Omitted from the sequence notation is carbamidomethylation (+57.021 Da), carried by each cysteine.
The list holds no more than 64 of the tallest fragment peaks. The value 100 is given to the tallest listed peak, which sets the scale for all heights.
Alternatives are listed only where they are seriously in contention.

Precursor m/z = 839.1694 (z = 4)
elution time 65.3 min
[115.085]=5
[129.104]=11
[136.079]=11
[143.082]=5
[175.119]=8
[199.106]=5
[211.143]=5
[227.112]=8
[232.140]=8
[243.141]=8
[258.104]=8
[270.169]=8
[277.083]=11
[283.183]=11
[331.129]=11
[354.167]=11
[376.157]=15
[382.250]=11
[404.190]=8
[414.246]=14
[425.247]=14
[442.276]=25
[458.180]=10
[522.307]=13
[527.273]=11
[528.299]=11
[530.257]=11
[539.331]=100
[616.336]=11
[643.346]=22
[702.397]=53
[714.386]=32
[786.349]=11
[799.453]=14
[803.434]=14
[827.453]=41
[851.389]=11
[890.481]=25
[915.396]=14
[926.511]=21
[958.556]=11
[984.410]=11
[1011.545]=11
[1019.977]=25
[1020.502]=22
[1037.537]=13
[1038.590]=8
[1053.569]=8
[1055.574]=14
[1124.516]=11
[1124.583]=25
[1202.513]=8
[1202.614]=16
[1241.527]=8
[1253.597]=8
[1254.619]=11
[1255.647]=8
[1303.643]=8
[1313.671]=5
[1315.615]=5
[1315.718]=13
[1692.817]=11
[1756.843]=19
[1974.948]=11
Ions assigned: {"y1": 175.119, "y2": 232.140, "y4": 442.276, "y5": 539.331, "y5^2+": 270.169, "y6": 702.397, "y7": 803.434, "y8": 890.481, "y9": 1037.537, "y10": 1124.583, "y11": 1253.597, "y18^2+": 1019.977, "b7": 643.346, "b8": 714.386, "b9": 827.453, "b11": 1055.574, "b11^2+": 528.299, "b12": 1202.614, "b13": 1315.718, "y4-NH3": 425.247, "y5-NH3": 522.307, "y9-NH3": 1020.502, "y15-CH4SO": 1692.817, "b4-H2O": 382.250, "internal AA": 143.082, "internal IP": 211.143, "internal VEM(ox)": 376.157}
Matches:
1) ALKSGDAAIVEM(ox)IPGKPM(ox)CVESFSTYPPLGR - 98%
Modifications: oxidation on M12 and oxidation on M18
Molecular formula: C147H237N37O46S3
Monoisotopic mass: 3352.6506 Da
Matched intensity: 60%
Measured neutral mass: 3352.648 Da

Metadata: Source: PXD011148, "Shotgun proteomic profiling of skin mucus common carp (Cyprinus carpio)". The specimen is from Cyprinus carpio. Conditions of this sample: material: skin mucus; treatment: Ichthyophthirius multifiliis exposure by cohabitation; time: 9 days post-exposure; group: exposed 9 days. Protein digestion was performed with trypsin. Mass spectrometer used: TripleTOF 5600.